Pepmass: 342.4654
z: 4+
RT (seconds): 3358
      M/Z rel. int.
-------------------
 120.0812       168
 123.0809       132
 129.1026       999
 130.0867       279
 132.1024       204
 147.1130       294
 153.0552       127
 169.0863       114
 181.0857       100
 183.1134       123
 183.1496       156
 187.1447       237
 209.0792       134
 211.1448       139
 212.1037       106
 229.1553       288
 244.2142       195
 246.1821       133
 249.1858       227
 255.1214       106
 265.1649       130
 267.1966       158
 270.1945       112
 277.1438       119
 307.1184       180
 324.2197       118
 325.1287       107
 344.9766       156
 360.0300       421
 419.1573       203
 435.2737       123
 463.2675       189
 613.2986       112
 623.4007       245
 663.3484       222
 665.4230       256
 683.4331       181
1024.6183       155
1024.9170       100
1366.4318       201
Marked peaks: 129.1026 is y1-H2O, 130.0867 is y1-NH3, 147.1130 is y1, 229.1553 is y2-NH3, 246.1821 is y2, 435.2737 is y8-H2O(2+), 463.2675 is b4-NH3, 663.3484 is b6-NH3, 1024.6183 is y9
Proposed sequence: KTIHAELSKLVK (90%)
Theoretical neutral mass: 1365.8344 Da
Precursor mass error: -1.4 ppm
Bond coverage: 3 of 11
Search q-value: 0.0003
Protein: Peptidyl-prolyl cis-trans isomerase FKBP8 (FKBP8, Q14318)
Measured neutral mass: 1365.832 Da
Residues the ladder does not order: K1-I3, H4-L10

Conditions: The sample under study is from Homo sapiens. Recorded for this sample: material: lung tumor tissue; clinical group: non-small cell lung carcinoma; extract: MHC class I immunoprecipitation (W6/32), eluted peptides. Enzyme: none (no digestion step). Acquisition was done on orbitrap.